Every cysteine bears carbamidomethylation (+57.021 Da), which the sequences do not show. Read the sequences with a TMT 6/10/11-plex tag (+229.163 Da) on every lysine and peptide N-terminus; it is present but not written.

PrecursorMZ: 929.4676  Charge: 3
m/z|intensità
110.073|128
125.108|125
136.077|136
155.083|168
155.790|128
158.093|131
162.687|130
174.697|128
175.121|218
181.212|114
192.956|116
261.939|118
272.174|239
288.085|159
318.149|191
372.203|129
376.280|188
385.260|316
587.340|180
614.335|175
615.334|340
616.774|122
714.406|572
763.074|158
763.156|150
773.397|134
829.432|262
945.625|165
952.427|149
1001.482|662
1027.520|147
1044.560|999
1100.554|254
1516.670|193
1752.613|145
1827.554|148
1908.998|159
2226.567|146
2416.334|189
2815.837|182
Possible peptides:
* AGAGEVN(+0.98)GDVGDEDLLPGYLNDIPR (0.90)
Elemental formula: C117[13C]4H189N30[15N]O44; Calculated mass: 2785.3609 Da; Mass error: +7.2 ppm; Intensity explained: 63%; Cleavages seen: 11 of 24; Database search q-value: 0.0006; Protein match: Kelch-like protein 41 (Klhl41, A2AUC9); Protein positions: 273-297; Observed mass: 2785.381 Da; Residues whose order the peaks leave open: A1-E5, G8-D9, G11-D14, P17-L20, N21-D22
Matched peaks: 1044.56: y9+, 1001.48: b9+, 714.41: b6+, 615.33: b5+, 385.26: y3+, 829.43: b7+, 1100.55: b10+, 272.17: y2+, 175.12: y1+, 1516.67: b14+, 318.15: PGY internal, 587.34: a5+, 614.34: y5+, 155.08: PG internal, 288.09: N(+0.98)GD internal, 1027.52: y9-NH3+, 136.08: immonium Y, 158.09: y1-NH3+

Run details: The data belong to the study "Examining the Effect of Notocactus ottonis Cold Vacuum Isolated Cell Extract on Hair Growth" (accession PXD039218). Sample conditions: organism: Mus musculus; material: skin; treatment: vehicle (propylene glycol, ethanol, water); time: 1 week; fraction: 4. Protein cleavage by trypsin. Note that the data were acquired on Q Exactive with HCD fragmentation.